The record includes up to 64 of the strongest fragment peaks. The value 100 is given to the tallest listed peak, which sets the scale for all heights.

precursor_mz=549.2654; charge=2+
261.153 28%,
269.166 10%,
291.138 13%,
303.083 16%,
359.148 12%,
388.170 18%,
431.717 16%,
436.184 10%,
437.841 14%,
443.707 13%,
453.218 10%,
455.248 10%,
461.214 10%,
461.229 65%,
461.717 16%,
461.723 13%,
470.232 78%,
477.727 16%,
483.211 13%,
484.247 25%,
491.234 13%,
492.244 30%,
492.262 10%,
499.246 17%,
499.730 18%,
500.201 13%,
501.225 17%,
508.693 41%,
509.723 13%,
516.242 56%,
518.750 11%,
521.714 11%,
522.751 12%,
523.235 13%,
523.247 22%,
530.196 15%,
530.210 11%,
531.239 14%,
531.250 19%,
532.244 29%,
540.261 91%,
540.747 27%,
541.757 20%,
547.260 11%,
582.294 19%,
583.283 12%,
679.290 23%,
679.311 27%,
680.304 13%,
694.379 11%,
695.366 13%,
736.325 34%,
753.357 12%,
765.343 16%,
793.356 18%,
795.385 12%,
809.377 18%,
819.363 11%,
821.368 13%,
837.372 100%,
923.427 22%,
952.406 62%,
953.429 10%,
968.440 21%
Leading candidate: TREEYGTNK [strong, 95%]
Calculated mass: 1096.5149 Da
Mass error: +1.2 ppm
Share of listed intensity explained: 30%
Bond coverage: 4 of 8
Protein: 2-succinylbenzoate--CoA ligase (NEF87_004472, A0ABY6I0S6)
Position in protein: 2-10
Order not shown by the fragments: T1-E4, N8-K9
Annotation:
837.372 b7
540.261 p-H2O 2+
516.242 b4
736.325 b6
261.153 y2
540.747 p-NH3 2+
679.311 b5
582.294 y5
809.377 a7
819.363 b7-H2O
436.184 YGTN internal

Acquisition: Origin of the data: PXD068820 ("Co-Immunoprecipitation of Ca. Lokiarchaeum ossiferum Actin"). The sample analysed here came from Candidatus Lokiarchaeum ossiferum. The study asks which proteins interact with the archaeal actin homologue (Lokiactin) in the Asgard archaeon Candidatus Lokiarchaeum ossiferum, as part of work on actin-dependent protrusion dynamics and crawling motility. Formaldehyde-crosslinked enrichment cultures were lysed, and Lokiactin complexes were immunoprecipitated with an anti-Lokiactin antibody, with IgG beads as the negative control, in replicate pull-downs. Conditions of this sample: material: formaldehyde-crosslinked cell lysate; treatment: anti-Lokiactin antibody pull-down; extract: immunoprecipitation, on-bead digest. Protease for the digest: trypsin. Tandem mass spectra were obtained on timsTOF HT.